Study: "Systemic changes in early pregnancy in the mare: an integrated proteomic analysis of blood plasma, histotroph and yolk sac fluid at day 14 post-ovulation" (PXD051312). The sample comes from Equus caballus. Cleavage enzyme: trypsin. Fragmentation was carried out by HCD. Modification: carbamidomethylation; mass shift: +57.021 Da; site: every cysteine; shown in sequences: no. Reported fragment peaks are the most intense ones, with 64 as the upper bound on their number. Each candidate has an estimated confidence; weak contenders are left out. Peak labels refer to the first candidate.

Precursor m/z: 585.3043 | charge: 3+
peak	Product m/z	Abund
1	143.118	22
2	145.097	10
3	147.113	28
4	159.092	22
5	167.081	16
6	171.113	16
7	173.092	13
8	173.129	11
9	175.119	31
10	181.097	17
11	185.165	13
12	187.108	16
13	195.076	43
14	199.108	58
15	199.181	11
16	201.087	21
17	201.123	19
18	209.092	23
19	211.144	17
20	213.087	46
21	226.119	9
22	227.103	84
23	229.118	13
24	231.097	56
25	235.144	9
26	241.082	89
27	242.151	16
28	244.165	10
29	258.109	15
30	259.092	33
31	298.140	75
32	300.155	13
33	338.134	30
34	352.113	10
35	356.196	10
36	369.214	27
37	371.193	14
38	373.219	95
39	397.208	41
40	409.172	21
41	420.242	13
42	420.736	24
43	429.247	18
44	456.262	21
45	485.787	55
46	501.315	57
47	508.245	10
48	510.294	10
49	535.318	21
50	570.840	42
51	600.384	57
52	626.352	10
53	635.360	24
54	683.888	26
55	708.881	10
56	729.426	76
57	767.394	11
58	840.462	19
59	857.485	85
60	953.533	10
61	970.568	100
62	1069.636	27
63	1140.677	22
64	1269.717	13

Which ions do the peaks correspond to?
y1 +R at 175.119; y3 +PT at 373.219; y4 +K at 501.315; y5 +V at 600.384; y6 +E at 729.426; y7 +Q at 857.485; y7^2+ at 429.247; y8 +L at 970.568; y8^2+ at 485.787; y9 +V at 1069.636; y9^2+ at 535.318; y10 +A at 1140.677; y10^2+ at 570.840; y11 +E at 1269.717; y11^2+ at 635.360; y12^2+ +P at 683.888; y12^3+ at 456.262; b2 +EE at 259.092; y3-NH3 at 356.196; y7-NH3 at 840.462; y7-H2O^2+ at 420.242; y7-NH3^2+ at 420.736; y8-NH3 at 953.533; y11-H2O^2+ at 626.352; b2-H2O at 241.082; a2 at 231.097; int. AV-CO at 143.118; int. AV at 171.113; int. EA-CO at 173.092; int. PT-H2O at 181.097; int. PT at 199.108; int. EA at 201.087; int. EV-CO at 201.123; int. EP-H2O at 209.092; int. EP at 227.103; int. EV at 229.118; int. LQ at 242.151; int. QE at 258.109; int. PEA at 298.140; int. EAV at 300.155; int. LQE at 371.193; int. PEAV at 397.208; int. PEAVL at 510.294

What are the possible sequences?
{"EEEPEAVLQEVKPTR": "99%"}